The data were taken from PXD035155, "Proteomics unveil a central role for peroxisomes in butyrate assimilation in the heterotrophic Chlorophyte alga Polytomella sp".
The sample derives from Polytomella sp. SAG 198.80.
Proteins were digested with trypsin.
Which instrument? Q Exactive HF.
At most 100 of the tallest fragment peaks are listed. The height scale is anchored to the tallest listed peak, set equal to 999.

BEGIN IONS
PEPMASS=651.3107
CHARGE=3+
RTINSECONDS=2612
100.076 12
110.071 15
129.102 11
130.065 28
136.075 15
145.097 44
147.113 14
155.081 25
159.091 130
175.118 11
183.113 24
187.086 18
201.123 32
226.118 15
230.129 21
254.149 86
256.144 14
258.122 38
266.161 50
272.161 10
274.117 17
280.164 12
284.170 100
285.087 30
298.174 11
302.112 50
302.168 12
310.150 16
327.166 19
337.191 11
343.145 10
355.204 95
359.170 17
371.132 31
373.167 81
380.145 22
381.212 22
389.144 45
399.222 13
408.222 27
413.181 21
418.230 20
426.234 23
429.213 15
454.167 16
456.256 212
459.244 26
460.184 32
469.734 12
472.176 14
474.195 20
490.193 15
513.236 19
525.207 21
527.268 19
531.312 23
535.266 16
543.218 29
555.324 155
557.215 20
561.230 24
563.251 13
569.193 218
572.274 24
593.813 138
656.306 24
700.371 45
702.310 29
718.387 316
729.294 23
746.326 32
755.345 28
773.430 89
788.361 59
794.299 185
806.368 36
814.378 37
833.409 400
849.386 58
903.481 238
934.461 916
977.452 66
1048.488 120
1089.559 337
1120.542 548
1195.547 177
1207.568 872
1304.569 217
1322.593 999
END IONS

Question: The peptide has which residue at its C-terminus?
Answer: That is lysine (K).

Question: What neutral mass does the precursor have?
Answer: It is 1950.910 Da, since (m/z − 1.00728) × 3 gives that value.

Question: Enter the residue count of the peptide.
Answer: It contains 17 residues.

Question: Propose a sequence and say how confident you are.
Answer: ATVTAWDSWTDYVTAHK (near certain)

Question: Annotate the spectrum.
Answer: 147.113 is y1 | 284.170 is y2 | 355.204 is y3 | 456.256 is y4 | 555.324 is y5 | 718.387 is y6 | 833.409 is y7 | 934.461 is y8 | 1120.542 is y9 | 1207.568 is y10 | 1322.593 is y11 | 272.161 is b3 | 129.102 is y1-H2O | 266.161 is y2-H2O | 700.371 is y6-H2O | 1304.569 is y11-H2O | 746.326 is y12-NH3 2+ | 155.081 is b2-H2O | 254.149 is b3-H2O | 426.234 is b5-H2O | 814.378 is b8-H2O | 145.097 is a2 | 183.113 is int(TV-H2O) | 201.123 is int(TV) | 230.129 is int(AW-CO) | 258.122 is int(AW) | 274.117 is int(SW) | 302.112 is int(WD) | 310.150 is int(TAH) | 359.170 is int(TAW) | 371.132 is int(WDS-H2O) | 380.145 is int(TDY) | 389.144 is int(WDS) | 460.184 is int(AWDS) | 474.195 is int(TAWD) | 490.193 is int(DSWT) | 110.071 is imm(H) | 136.075 is imm(Y) | 159.091 is imm(W)

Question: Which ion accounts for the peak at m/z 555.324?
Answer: The peak at m/z 555.324 is assigned to y5, which represents the last 5 residues (VTAHK), charge 1+.